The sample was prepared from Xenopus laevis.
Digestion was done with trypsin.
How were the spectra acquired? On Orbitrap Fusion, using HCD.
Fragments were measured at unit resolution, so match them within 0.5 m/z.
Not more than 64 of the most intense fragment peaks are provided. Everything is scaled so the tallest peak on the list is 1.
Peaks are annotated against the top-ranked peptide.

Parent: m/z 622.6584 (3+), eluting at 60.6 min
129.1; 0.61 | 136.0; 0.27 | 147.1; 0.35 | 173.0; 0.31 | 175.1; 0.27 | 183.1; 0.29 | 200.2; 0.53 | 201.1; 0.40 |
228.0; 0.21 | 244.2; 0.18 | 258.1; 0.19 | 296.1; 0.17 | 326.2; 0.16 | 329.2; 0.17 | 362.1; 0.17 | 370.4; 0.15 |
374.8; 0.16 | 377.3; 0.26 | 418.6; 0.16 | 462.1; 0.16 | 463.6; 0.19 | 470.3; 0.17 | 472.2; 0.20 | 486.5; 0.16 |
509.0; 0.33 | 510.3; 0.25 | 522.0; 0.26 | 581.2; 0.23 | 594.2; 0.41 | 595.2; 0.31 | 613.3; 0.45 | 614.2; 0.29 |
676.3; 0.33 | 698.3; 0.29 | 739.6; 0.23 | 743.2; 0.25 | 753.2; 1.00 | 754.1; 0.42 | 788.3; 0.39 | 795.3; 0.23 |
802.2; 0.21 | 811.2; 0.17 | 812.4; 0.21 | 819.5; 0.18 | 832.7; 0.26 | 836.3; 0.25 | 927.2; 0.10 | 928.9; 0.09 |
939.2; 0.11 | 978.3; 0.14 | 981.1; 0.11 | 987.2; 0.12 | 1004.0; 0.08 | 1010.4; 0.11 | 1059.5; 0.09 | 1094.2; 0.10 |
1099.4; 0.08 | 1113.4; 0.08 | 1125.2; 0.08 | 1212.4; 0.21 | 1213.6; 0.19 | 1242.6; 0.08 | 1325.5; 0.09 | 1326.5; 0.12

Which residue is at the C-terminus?
Lysine [K].

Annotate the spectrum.
147.1 = y1; 753.2 = y7; 377.3 = y7²⁺; 1010.4 = y10; 1212.4 = y12; 1325.5 = y13; 228.0 = b2; 329.2 = b3; 1113.4 = b11; 129.1 = y1-H2O; 581.2 = y5-H2O; 200.2 = a2; 470.3 = y4 or y9²⁺; 754.1 = y7 M+1; 1213.6 = y12 M+1

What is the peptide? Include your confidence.
NLTVILSDASVPGEGEHK 0.99

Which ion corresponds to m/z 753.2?
The identity of the m/z 753.2 peak is y7: the last 7 residues (PGEGEHK), charge 1+.

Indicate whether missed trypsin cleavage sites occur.
None were missed.

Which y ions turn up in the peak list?
y1, y7, y10, y12 and y13.